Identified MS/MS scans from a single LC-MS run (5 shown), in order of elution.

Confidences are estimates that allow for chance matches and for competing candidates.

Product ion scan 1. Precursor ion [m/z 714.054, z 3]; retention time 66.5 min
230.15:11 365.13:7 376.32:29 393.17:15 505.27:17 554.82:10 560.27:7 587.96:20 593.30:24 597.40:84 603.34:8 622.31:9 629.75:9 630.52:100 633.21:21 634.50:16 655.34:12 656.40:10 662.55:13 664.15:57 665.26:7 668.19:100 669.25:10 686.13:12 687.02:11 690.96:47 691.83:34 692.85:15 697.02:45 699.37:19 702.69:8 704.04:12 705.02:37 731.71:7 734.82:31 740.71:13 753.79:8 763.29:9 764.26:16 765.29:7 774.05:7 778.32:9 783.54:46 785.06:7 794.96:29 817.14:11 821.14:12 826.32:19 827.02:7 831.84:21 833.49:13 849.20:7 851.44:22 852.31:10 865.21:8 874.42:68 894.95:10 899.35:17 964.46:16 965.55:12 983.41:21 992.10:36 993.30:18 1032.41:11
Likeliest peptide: [TMT6plex]-YPLTISQMQIEEFRR (prob. 90%)
Matched intensity: 14% | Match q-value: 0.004 | From protein: Carbonic anhydrase-related protein (Ca8, P28651) | Location: 239-253 | Neutral mass: 2139.140 Da | Order taken from the database: T4-I5, S6-Q7, M8-E12, F13-R14
Fragment annotation:
230.15 11 ?
365.13 7 a1
376.32 29 ?
393.17 15 b1
505.27 17 ?
554.82 10 y8(2+)
560.27 7 ?
587.96 20 ?
593.30 24 ?
597.40 84 ?
603.34 8 b3
622.31 9 ?
629.75 9 ?
630.52 100 ?
633.21 21 ?
634.50 16 ?
655.34 12 ?
656.40 10 ?
662.55 13 y10(2+)
664.15 57 ?
665.26 7 ?
668.19 100 ?
669.25 10 ?
686.13 12 ?
687.02 11 ?
690.96 47 ?
691.83 34 ?
692.85 15 ?
697.02 45 ?
699.37 19 ?
702.69 8 ?
704.04 12 ?
705.02 37 ?
731.71 7 ?
734.82 31 ?
740.71 13 ?
753.79 8 ?
763.29 9 ?
764.26 16 ?
765.29 7 ?
774.05 7 ?
778.32 9 ?
783.54 46 ?
785.06 7 ?
794.96 29 ?
817.14 11 ?
821.14 12 ?
826.32 19 y13(2+)
827.02 7 ?
831.84 21 b12(2+)
833.49 13 ?
849.20 7 ?
851.44 22 ?
852.31 10 ?
865.21 8 ?
874.42 68 y14(2+)
894.95 10 ?
899.35 17 ?
964.46 16 ?
965.55 12 ?
983.41 21 b14(2+)
992.10 36 ?
993.30 18 ?
1032.41 11 b7

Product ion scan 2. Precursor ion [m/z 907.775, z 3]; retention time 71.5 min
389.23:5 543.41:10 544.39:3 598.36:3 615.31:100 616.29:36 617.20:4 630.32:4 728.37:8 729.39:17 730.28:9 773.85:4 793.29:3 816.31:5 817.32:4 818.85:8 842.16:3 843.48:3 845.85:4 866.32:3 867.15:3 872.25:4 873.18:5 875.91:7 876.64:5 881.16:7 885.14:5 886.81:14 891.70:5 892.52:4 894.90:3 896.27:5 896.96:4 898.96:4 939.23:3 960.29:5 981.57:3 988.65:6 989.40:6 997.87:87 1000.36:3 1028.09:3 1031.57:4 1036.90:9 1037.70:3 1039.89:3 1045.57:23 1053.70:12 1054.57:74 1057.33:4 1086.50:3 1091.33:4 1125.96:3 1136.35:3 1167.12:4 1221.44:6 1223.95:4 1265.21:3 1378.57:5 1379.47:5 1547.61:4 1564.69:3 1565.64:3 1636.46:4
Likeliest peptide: [TMT6plex]-SLLSVSSGMEGDNEDNEIPEITR (prob. 90%)
Matched intensity: 52% | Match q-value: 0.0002 | From protein: Phosphoinositide 3-kinase adapter protein 1 (Pik3ap1, Q9EQ32) | Location: 734-756 | Neutral mass: 2720.303 Da | Order taken from the database: S1-L3, S6-E14, N16-E17, P19-E20, I21-R23
Fragment annotation:
389.23 5 y3
543.41 10 b3
544.39 3 b3 M+1
598.36 3 y5-NH3
615.31 100 y5
616.29 36 y5 M+1
617.20 4 ?
630.32 4 b4
728.37 8 y6
729.39 17 b5
730.28 9 b5 M+1
773.85 4 ?
793.29 3 ?
816.31 5 ?
817.32 4 ?
818.85 8 b14(2+)
842.16 3 ?
843.48 3 ?
845.85 4 ?
866.32 3 ?
867.15 3 ?
872.25 4 ?
873.18 5 ?
875.91 7 b15(2+)
876.64 5 ?
881.16 7 ?
885.14 5 ?
886.81 14 ?
891.70 5 ?
892.52 4 ?
894.90 3 ?
896.27 5 ?
896.96 4 ?
898.96 4 ?
939.23 3 ?
960.29 5 ?
981.57 3 ?
988.65 6 ?
989.40 6 ?
997.87 87 b17(2+)
1000.36 3 ?
1028.09 3 ?
1031.57 4 ?
1036.90 9 ?
1037.70 3 ?
1039.89 3 ?
1045.57 23 ?
1053.70 12 b18(2+)
1054.57 74 ?
1057.33 4 ?
1086.50 3 y9
1091.33 4 ?
1125.96 3 ?
1136.35 3 ?
1167.12 4 b20(2+)
1221.44 6 ?
1223.95 4 ?
1265.21 3 ?
1378.57 5 ?
1379.47 5 ?
1547.61 4 ?
1564.69 3 ?
1565.64 3 ?
1636.46 4 ?

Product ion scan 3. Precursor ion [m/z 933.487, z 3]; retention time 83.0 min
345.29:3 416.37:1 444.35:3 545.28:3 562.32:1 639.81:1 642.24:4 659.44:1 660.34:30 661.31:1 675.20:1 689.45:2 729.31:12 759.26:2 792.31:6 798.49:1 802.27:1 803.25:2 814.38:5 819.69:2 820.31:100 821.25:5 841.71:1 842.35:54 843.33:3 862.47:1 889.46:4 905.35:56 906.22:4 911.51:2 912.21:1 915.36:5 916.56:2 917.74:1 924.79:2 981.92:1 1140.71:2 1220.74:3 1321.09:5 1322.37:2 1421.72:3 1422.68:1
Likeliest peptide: [TMT6plex]-EC[Carbamidomethyl]PSRPPQPVPNSSSLLGSLFGSR (prob. 90%)
Matched intensity: 25% | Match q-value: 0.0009 | From protein: IQ motif and Sec7 domain 1 (Iqsec1, E9PUA3) | Location: 951-974 | Neutral mass: 2797.439 Da | Order taken from the database: P3-V10, P11-R24
Fragment annotation:
345.29 3 ?
416.37 1 ?
444.35 3 ?
545.28 3 ?
562.32 1 ?
639.81 1 ?
642.24 4 ?
659.44 1 ?
660.34 30 ?
661.31 1 ?
675.20 1 ?
689.45 2 b10(2+)
729.31 12 b11-H2O(2+) or b11-NH3(2+)
759.26 2 ?
792.31 6 ?
798.49 1 ?
802.27 1 ?
803.25 2 ?
814.38 5 y23(3+)
819.69 2 ?
820.31 100 ?
821.25 5 ?
841.71 1 ?
842.35 54 b5-NH3
843.33 3 b5-NH3 M+1
862.47 1 ?
889.46 4 ?
905.35 56 ?
906.22 4 ?
911.51 2 ?
912.21 1 ?
915.36 5 ?
916.56 2 ?
917.74 1 ?
924.79 2 ?
981.92 1 ?
1140.71 2 y22(2+)
1220.74 3 y23(2+)
1321.09 5 ?
1322.37 2 ?
1421.72 3 y14
1422.68 1 y14 M+1

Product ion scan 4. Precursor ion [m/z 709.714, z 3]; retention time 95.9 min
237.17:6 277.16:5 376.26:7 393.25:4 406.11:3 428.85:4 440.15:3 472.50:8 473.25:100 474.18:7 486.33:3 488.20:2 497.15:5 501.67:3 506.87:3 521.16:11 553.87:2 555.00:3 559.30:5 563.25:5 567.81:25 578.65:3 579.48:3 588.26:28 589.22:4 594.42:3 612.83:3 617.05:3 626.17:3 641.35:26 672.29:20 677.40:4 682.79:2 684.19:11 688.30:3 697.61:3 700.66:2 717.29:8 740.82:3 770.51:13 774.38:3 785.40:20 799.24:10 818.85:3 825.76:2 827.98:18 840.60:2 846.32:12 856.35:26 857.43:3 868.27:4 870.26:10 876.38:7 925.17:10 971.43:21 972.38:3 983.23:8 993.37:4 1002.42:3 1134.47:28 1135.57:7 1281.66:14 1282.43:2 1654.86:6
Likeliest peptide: [TMT6plex]-SELLLADYFEEDPK[TMT6plex] (prob. 99%)
Matched intensity: 73% | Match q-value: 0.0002 | From protein: Nostrin (Nostrin, Q6WKZ7) | Location: 277-290 | Neutral mass: 2126.120 Da | Order taken from the database: S1-L3
Fragment annotation:
237.17 6 y2(2+)
277.16 5 ?
376.26 7 y1
393.25 4 ?
406.11 3 ?
428.85 4 ?
440.15 3 ?
472.50 8 ?
473.25 100 y2
474.18 7 y2 M+1
486.33 3 b7(2+)
488.20 2 ?
497.15 5 y6(2+)
501.67 3 ?
506.87 3 ?
521.16 11 ?
553.87 2 ?
555.00 3 ?
559.30 5 b3
563.25 5 ?
567.81 25 b8(2+)
578.65 3 y7(2+)
579.48 3 ?
588.26 28 y3
589.22 4 y3 M+1
594.42 3 ?
612.83 3 ?
617.05 3 ?
626.17 3 ?
641.35 26 b9(2+)
672.29 20 b4
677.40 4 ?
682.79 2 ?
684.19 11 ?
688.30 3 ?
697.61 3 ?
700.66 2 ?
717.29 8 y4
740.82 3 ?
770.51 13 b11(2+)
774.38 3 ?
785.40 20 b5
799.24 10 ?
818.85 3 b12-H2O(2+)
825.76 2 ?
827.98 18 b12(2+)
840.60 2 ?
846.32 12 y5
856.35 26 b6
857.43 3 b6 M+1
868.27 4 ?
870.26 10 ?
876.38 7 b13(2+)
925.17 10 ?
971.43 21 b7
972.38 3 b7 M+1
983.23 8 ?
993.37 4 y6
1002.42 3 ?
1134.47 28 b8
1135.57 7 b8 M+1
1281.66 14 b9
1282.43 2 ?
1654.86 6 ?

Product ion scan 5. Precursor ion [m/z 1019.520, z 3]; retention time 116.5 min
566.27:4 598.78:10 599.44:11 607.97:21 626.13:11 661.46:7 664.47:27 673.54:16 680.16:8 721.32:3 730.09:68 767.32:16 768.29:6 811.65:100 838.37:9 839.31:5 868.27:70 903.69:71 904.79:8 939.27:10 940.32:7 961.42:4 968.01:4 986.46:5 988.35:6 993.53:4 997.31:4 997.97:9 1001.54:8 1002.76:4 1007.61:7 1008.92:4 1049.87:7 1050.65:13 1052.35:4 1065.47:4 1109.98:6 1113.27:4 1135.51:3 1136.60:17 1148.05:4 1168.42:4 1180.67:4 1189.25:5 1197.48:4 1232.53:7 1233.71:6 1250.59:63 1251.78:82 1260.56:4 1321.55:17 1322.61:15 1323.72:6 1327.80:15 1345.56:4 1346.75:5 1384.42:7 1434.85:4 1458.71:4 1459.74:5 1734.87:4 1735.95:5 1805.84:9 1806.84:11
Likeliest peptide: [TMT6plex]-LPQGC[Carbamidomethyl]AEQTMIYLAPTLTASNYLDR with an M+1 precursor (prob. 90%)
Matched intensity: 64% | Neutral mass: 3055.538 Da (M+1 peak) | Order taken from the database: L1-T9, P15-T16, Y22-R25
Fragment annotation:
566.27 4 y4
598.78 10 ?
599.44 11 ?
607.97 21 b9(2+)
626.13 11 y11(2+)
661.46 7 y12(2+)
664.47 27 ?
673.54 16 b10(2+)
680.16 8 y5
721.32 3 ?
730.09 68 b11(2+)
767.32 16 y6
768.29 6 ?
811.65 100 b12(2+)
838.37 9 y7
839.31 5 ?
868.27 70 b13(2+)
903.69 71 b14(2+)
904.79 8 ?
939.27 10 y8
940.32 7 y8 M+1
961.42 4 ?
968.01 4 ?
986.46 5 ?
988.35 6 ?
993.53 4 b16-H2O(2+)
997.31 4 ?
997.97 9 ?
1001.54 8 ?
1002.76 4 ?
1007.61 7 ?
1008.92 4 ?
1049.87 7 ?
1050.65 13 ?
1052.35 4 y9
1065.47 4 ?
1109.98 6 ?
1113.27 4 ?
1135.51 3 y10-H2O
1136.60 17 ?
1148.05 4 ?
1168.42 4 ?
1180.67 4 ?
1189.25 5 ?
1197.48 4 b9-NH3
1232.53 7 y11-H2O
1233.71 6 y11-H2O M+1
1250.59 63 y11
1251.78 82 ?
1260.56 4 ?
1321.55 17 y12
1322.61 15 y12 M+1
1323.72 6 ?
1327.80 15 ?
1345.56 4 b10
1346.75 5 ?
1384.42 7 ?
1434.85 4 ?
1458.71 4 b11
1459.74 5 ?
1734.87 4 b13
1735.95 5 b13 M+1
1805.84 9 b14
1806.84 11 b14 M+1

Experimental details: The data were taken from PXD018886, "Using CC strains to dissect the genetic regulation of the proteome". The sample is from Mus musculus. Sample conditions: material: liver; strain: Collaborative Cross inbred strains (mixed); mixed: 10 Collaborative Cross mice of both sexes plus pooled reference channel. The protease used was trypsin. Acquisition: CID on Orbitrap Fusion Lumos. Fragment m/z values are accurate only to about 0.5.